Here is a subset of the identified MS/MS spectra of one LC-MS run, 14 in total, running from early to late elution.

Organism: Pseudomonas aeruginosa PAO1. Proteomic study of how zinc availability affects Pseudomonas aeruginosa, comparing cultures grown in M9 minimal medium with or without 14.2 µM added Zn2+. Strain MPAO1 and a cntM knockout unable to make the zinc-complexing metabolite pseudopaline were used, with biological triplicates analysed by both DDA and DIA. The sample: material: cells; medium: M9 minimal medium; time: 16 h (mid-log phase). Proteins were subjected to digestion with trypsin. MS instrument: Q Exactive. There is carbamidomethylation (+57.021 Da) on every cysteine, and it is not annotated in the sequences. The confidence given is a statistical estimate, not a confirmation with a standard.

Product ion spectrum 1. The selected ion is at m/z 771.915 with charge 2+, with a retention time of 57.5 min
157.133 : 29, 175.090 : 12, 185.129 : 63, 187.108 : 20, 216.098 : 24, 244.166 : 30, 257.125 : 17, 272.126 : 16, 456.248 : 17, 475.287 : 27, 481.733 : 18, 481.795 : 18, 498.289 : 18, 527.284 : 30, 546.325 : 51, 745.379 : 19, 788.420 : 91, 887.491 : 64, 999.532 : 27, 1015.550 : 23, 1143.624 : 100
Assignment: LASQGAQVNQASGALK
Assignment confidence: 90%
Runners-up: n/a
Modifications: none
Organism: Pseudomonas aeruginosa
Neutral mass: 1541.815 Da
Matched peaks:
a(2)	157.133
b(2)	185.129
int. SQ	216.098
a(3)	244.166
int. QGA	257.125
y(5)	475.287
y(6)	546.325
y(8)	788.420
y(9)	887.491
y(10)	1015.550
y(12)	1143.624

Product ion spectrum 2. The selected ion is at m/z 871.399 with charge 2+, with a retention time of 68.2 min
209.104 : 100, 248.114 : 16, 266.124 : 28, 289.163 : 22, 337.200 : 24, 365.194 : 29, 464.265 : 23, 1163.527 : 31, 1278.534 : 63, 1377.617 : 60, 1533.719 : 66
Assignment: HAGVVDAEATICNDNR
Assignment confidence: 90%
Runners-up: n/a
Modifications: only the fixed ones
Organism: Pseudomonas aeruginosa
Neutral mass: 1740.783 Da
Matched peaks:
b(2)	209.104
b(3)-H2O	248.114
b(3)	266.124
y(2)	289.163
a(4)	337.200
b(4)	365.194
b(5)	464.265
y(10)	1163.527
y(11)	1278.534
y(12)	1377.617
y(14)	1533.719

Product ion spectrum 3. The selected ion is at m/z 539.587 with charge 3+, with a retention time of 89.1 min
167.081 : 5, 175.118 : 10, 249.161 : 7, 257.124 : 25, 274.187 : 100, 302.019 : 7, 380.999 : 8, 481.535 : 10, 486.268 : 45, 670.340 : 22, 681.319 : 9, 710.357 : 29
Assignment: GAQMGTFDVSHPDVR
Assignment confidence: 90%
Runners-up: n/a
Modifications: none
Organism: Pseudomonas aeruginosa
Neutral mass: 1615.739 Da
Matched peaks:
y(1)	175.118
b(3)	257.124
y(2)	274.187
y(4)	486.268
y(6)	710.357

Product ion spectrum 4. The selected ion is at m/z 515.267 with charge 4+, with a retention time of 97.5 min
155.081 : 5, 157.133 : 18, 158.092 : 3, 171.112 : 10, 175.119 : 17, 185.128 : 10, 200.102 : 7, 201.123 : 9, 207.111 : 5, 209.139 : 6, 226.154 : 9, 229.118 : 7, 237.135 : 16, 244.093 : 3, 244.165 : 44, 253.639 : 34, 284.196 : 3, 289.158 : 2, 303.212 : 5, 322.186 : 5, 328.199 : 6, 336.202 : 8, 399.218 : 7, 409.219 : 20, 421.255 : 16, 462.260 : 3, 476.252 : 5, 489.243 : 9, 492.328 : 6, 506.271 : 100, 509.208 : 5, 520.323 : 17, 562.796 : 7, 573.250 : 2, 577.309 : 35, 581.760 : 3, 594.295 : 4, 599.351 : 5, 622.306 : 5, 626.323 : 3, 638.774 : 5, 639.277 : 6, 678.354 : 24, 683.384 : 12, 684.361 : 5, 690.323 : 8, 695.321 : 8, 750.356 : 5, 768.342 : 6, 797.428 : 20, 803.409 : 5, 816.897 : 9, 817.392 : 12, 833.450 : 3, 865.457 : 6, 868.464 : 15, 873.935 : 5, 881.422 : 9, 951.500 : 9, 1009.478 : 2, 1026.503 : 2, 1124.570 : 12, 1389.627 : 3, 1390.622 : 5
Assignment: AAGLLDQQHPGHSFGANIPK
Assignment confidence: 90%
Runners-up: n/a
Modifications: none
Organism: Pseudomonas aeruginosa
Neutral mass: 2057.039 Da
Matched peaks:
b(3)	200.102
y(2)-H2O	226.154
y(2)	244.165
y(11)++	562.796
y(6)	599.351
b(15)-NH3++	750.356
y(15)++	816.897
y(15)++ isotope	817.392
y(8)	833.450
Looks chimeric with: AIVHVYNATAPSFR (3+, m/z 515.94): y(1) 175.119, b(2) 185.128, b(3) 284.196, y(2) 322.186, y(3) 409.219, b(4) 421.255, y(4) 506.271, b(5) 520.323, y(5) 577.309, y(6) 678.354, b(6) 683.384, b(7) 797.428, b(8) 868.464, y(9) 1026.503

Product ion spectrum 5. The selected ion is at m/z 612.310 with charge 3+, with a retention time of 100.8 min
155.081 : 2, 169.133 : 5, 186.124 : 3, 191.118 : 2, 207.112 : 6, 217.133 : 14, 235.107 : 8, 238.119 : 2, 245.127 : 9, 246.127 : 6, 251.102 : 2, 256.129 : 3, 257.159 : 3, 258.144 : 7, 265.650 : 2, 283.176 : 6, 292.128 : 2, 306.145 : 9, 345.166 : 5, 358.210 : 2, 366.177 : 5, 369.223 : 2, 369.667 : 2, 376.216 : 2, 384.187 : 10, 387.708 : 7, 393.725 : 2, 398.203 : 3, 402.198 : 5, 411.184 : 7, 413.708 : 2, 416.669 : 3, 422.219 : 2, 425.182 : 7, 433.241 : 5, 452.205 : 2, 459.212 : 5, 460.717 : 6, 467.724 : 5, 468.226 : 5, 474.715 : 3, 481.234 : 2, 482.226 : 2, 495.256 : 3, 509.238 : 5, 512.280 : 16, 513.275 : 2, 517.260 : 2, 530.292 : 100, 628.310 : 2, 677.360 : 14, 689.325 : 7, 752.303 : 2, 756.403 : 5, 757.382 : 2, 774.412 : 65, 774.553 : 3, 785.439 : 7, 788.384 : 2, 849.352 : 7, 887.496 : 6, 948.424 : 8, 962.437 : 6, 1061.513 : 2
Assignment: VPGKDYQCLPFPGTQK
Assignment confidence: 90%
Runners-up: n/a
Modifications: only the fixed ones
Organism: Pseudomonas aeruginosa
Neutral mass: 1833.908 Da
Matched peaks:
int. PG	155.081
a(2)	169.133
int. GK	186.124
int. PF-CO	217.133
int. PGT-H2O	238.119
int. PF	245.127
int. PGT	256.129
y(2)-H2O	257.159
y(2)-NH3	258.144
y(5)++	265.650
int. PGK	283.176
int. YQ	292.128
y(3)-H2O	358.210
y(3)	376.216
int. PGTQ	384.187
y(7)++	387.708
int. PGKD	398.203
y(4)	433.241
b(8)++	474.715
y(5)-H2O	512.280
y(5)	530.292
int. PFPGTQ	628.310
y(6)	677.360
int. PGKDYQ	689.325
y(7)-H2O	756.403
y(7)-NH3	757.382
y(7)	774.412
b(7)	788.384
y(8)	887.496
b(8)	948.424
b(9)	1061.513

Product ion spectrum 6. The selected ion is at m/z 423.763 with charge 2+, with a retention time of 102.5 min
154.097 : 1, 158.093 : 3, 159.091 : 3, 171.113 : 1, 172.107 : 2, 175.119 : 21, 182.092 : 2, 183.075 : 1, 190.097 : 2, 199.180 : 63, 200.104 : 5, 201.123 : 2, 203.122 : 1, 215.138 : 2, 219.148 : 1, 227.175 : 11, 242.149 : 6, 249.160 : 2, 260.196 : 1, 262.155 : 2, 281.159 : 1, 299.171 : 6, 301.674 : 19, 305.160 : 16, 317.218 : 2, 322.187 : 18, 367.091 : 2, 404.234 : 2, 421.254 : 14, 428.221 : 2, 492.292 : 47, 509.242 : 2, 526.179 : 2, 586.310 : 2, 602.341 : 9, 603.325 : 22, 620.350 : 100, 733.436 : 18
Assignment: LLQAVFR
Assignment confidence: 99%
Runners-up: n/a
Modifications: none
Organism: Pseudomonas aeruginosa
Neutral mass: 845.511 Da
Matched peaks:
y(1)-NH3	158.093
int. AV	171.113
int. QA-CO	172.107
y(1)	175.119
a(2)	199.180
int. QA	200.104
b(2)	227.175
int. LQ	242.149
int. QAV	299.171
y(2)-NH3	305.160
y(2)	322.187
y(3)-NH3	404.234
y(3)	421.254
y(4)	492.292
y(5)-NH3	603.325
y(5)	620.350
y(6)	733.436

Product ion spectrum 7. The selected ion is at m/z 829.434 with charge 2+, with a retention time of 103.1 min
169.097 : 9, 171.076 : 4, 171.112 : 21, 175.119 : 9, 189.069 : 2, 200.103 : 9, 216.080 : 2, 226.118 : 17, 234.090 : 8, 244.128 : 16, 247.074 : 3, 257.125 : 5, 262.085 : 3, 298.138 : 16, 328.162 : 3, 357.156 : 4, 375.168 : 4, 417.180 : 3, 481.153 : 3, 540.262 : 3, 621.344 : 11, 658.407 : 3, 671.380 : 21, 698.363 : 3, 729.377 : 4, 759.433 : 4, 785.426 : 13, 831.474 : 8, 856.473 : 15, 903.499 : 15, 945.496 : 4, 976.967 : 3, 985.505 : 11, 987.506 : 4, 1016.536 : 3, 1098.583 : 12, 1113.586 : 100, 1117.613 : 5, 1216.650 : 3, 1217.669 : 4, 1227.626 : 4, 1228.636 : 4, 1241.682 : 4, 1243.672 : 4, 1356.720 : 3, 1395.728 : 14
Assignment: AVMDKPADATLGELAR
Assignment confidence: 99%
Runners-up: n/a
Modifications: none
Organism: Pseudomonas aeruginosa
Neutral mass: 1656.853 Da
Matched peaks:
b(2)	171.112
y(1)	175.119
int. MDK	375.168
b(4)	417.180
y(12)++	621.344
y(7)	759.433
y(9)	945.496
y(10)	1016.536
y(11)	1113.586
y(12)	1241.682
y(13)	1356.720
Looks chimeric with: CTPAELEANPGAALSR (2+, m/z 828.90): b(2) 262.085, y(7) 671.380, y(8) 785.426, y(10) 985.505, y(11) 1098.583, y(12) 1227.626, y(14) 1395.728

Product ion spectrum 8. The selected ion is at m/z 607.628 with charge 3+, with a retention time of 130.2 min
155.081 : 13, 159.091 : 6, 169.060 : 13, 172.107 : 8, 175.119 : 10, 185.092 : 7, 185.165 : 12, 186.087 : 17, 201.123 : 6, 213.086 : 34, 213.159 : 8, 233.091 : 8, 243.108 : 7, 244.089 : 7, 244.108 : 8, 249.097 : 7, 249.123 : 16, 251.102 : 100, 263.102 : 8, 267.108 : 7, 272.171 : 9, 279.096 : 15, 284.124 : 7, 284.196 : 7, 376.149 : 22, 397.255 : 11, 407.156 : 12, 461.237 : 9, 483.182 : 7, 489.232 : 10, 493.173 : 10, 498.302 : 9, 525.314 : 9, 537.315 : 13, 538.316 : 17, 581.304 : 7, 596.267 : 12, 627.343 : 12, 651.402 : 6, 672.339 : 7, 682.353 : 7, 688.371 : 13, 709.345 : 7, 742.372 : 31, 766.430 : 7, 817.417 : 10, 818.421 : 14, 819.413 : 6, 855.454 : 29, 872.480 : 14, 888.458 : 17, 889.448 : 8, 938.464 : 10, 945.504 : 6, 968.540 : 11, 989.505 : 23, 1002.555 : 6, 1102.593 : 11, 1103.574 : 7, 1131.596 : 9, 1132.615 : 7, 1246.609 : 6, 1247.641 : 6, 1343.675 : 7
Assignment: DYQAPDYLIDETHLK
Assignment confidence: 99%
Runners-up: n/a
Modifications: none
Organism: Pseudomonas aeruginosa
Neutral mass: 1819.862 Da
Matched peaks:
a(2)	251.102
b(2)	279.096
int. APD	284.124
int. PDY	376.149
y(3)	397.255
b(3)	407.156
int. DETH	483.182
int. PDYL	489.232
y(4)	498.302
y(5)	627.343
y(11)++	672.339
y(6)	742.372
y(7)	855.454
y(8)	968.540
y(9)	1131.596
y(10)	1246.609
y(11)	1343.675

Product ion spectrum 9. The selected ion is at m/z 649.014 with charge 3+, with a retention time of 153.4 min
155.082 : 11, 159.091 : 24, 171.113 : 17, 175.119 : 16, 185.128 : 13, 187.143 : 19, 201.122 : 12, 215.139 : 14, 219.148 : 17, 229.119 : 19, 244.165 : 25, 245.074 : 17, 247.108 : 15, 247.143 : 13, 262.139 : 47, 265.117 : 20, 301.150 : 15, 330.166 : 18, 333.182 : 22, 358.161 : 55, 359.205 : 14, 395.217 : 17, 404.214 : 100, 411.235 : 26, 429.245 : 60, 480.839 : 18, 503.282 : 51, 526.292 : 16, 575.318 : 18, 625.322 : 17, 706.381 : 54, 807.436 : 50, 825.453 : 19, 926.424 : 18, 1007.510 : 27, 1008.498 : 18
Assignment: KAGATPPTTLDELFVAADK
Assignment confidence: 90%
Runners-up: n/a
Modifications: none
Organism: Pseudomonas aeruginosa
Neutral mass: 1944.020 Da
Matched peaks:
int. VA	171.113
int. TL-CO	187.143
int. LD-CO	201.122
int. TL	215.139
int. FV-CO	219.148
int. LD	229.119
int. DE	245.074
int. FV	247.143
y(2)	262.139
int. AGAT	301.150
int. TLD	330.166
y(3)	333.182
int. LDE	358.161
y(4)	404.214
b(5)-H2O	411.235
b(5)	429.245
y(5)	503.282
b(6)	526.292
int. PPTTLD	625.322
b(8)-H2O	706.381
b(9)-H2O	807.436
b(9)	825.453
y(9)	1007.510

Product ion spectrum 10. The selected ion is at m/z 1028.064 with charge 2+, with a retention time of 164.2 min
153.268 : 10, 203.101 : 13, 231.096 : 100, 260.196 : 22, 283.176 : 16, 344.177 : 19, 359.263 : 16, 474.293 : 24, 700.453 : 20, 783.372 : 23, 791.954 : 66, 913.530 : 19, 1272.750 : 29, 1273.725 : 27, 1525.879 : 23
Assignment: TEIEGPGVLSKEDIIDVLK
Assignment confidence: 99%
Runners-up: n/a
Modifications: none
Organism: Pseudomonas aeruginosa
Neutral mass: 2054.113 Da
Matched peaks:
a(2)	203.101
b(2)	231.096
y(2)	260.196
b(3)	344.177
y(3)	359.263
y(4)	474.293
y(6)	700.453
y(15)++	791.954
y(11)	1272.750
y(14)	1525.879

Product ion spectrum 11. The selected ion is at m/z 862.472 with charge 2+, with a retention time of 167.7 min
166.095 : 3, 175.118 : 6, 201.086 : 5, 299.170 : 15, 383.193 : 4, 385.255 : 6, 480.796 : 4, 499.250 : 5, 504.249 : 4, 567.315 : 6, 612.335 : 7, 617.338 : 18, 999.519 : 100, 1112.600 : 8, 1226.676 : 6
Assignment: EALGQLIPGLDIGSQGR
Assignment confidence: 90%
Runners-up: n/a
Modifications: none
Organism: Pseudomonas aeruginosa
Neutral mass: 1722.929 Da
Matched peaks:
y(1)	175.118
b(2)	201.086
int. LGQ	299.170
int. PGLD	383.193
b(5)	499.250
y(5)	504.249
b(6)	612.335
y(6)	617.338
y(10)	999.519
y(11)	1112.600

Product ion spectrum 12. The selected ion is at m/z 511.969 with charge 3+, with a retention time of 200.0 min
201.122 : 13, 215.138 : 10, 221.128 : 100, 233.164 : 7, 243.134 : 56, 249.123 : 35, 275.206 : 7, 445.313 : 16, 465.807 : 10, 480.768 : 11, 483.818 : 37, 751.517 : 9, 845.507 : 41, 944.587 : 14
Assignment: TFLEVVAESLGLKK
Assignment confidence: 90%
Runners-up: n/a
Modifications: none
Organism: Pseudomonas aeruginosa
Neutral mass: 1532.885 Da
Matched peaks:
int. SL	201.122
int. LE-CO	215.138
a(2)	221.128
int. LE	243.134
b(2)	249.123
y(2)	275.206
y(4)	445.313
y(8)	845.507

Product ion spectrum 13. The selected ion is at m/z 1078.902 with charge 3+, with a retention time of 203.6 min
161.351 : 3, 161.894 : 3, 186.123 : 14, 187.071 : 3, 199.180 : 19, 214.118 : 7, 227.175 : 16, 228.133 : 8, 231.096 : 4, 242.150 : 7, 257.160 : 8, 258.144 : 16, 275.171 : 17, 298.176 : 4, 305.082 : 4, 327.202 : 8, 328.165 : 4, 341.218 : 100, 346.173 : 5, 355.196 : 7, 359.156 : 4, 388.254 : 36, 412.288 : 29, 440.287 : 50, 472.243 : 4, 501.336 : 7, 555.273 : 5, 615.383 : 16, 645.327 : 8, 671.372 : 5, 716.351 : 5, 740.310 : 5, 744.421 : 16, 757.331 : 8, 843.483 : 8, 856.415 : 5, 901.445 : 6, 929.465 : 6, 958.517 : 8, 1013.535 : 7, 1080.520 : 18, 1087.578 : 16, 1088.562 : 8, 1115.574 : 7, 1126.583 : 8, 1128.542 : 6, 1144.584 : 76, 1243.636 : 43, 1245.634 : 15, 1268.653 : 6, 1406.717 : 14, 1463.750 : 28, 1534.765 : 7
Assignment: LLNVPFTIADATTLTEAGYVGEDVENIIQK
Assignment confidence: 99%
Runners-up: n/a
Modifications: none
Organism: Pseudomonas aeruginosa
Neutral mass: 3233.684 Da
Matched peaks:
int. NV-CO	186.123
int. AD	187.071
a(2)	199.180
int. NV	214.118
b(2)	227.175
int. LN	228.133
int. TE	231.096
int. IQ	242.150
y(2)-H2O	257.160
y(2)-NH3	258.144
y(2)	275.171
int. LNV	327.202
int. PFT-H2O	328.165
b(3)	341.218
int. PFT	346.173
int. ADAT	359.156
y(3)	388.254
a(4)	412.288
b(4)	440.287
y(4)	501.336
y(5)	615.383
int. PFTIAD	645.327
y(6)	744.421
y(7)	843.483
y(8)	958.517
y(9)	1087.578
y(10)-H2O	1126.583
y(10)	1144.584
y(11)	1243.636
y(12)	1406.717
y(13)	1463.750
y(14)	1534.765

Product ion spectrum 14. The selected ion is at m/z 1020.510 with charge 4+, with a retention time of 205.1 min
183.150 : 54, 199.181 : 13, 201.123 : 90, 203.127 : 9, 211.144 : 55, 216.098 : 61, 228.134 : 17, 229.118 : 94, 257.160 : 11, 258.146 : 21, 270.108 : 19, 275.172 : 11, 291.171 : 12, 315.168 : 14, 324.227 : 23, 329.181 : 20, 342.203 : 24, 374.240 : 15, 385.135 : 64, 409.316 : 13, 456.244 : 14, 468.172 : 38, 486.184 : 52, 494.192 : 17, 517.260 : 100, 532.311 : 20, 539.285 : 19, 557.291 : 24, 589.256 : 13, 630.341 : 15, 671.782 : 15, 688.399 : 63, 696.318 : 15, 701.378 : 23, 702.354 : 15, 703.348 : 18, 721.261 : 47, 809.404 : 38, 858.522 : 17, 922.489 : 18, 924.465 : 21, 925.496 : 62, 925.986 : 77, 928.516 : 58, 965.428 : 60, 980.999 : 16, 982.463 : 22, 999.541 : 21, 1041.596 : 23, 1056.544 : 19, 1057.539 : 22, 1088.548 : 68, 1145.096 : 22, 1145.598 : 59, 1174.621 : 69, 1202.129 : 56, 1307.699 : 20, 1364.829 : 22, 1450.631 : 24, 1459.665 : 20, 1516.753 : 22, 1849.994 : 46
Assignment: DLLNTYDFPGDDTPIIIGSALM[+15.9949]ALEGKDDNGIGVSAVQK
Assignment confidence: 90%
Runners-up: n/a
Modifications: oxidation on M22
Organism: Pseudomonas aeruginosa
Neutral mass: 4078.011 Da
Matched peaks:
a(2)	201.123
int. GSA	216.098
int. GIG	228.134
b(2)	229.118
y(2)-H2O	257.160
y(2)-NH3	258.146
int. PGD	270.108
y(2)	275.172
int. EGK	315.168
int. PII	324.227
int. LNT	329.181
b(3)	342.203
y(3)	374.240
int. PGDD	385.135
b(4)	456.244
int. PGDDT	486.184
int. NTYD	494.192
y(5)	532.311
b(5)-H2O	539.285
b(5)	557.291
y(7)	688.399
b(6)-H2O	702.354
y(18)++	924.465
b(8)-NH3	965.428
y(19)++	980.999
b(8)	982.463
y(22)-CH4SO++	1056.544
y(22)++	1088.548
y(23)++	1145.096
y(15)	1516.753